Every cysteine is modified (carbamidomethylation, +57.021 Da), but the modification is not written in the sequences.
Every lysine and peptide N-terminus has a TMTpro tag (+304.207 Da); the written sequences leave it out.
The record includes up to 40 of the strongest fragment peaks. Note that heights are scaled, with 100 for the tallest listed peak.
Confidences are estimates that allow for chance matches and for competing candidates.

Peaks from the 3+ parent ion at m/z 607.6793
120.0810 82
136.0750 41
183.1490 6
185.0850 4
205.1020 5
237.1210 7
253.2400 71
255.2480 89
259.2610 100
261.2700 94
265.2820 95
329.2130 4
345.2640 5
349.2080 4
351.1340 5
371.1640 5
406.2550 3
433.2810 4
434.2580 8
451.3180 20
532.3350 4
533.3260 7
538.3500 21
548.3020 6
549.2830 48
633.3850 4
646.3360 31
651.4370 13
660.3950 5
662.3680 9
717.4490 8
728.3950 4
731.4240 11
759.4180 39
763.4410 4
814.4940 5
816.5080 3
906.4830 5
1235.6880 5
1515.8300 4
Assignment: EDPIFTYLSK
Probability: 99%
Other possibilities: none
Calculated mass: 1820.0217 Da
Mass error: -3.1 ppm
Backbone bonds with an ion: 9 of 9
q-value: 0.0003
Source protein: Tetratricopeptide repeat protein 17 (Ttc17, G3HWX6)
Residues whose order the peaks leave open: none
Fragment matches:
120.0810	immonium F
136.0750	immonium Y
406.2550	a1
434.2580	b1
451.3180	y1
538.3500	y2
549.2830	b2
646.3360	b3
651.4370	y3
731.4240	a4
759.4180	b4
814.4940	y4
906.4830	b5

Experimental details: Taxonomy: Cricetulus griseus. Experimental condition: run type: fraction series; strain: CHO-K1 GS; material: cells; extract: tryptic peptides, high pH reversed-phase fraction; fraction: fraction 3. Digestion protease: trypsin. The instrument used was timsTOF Pro.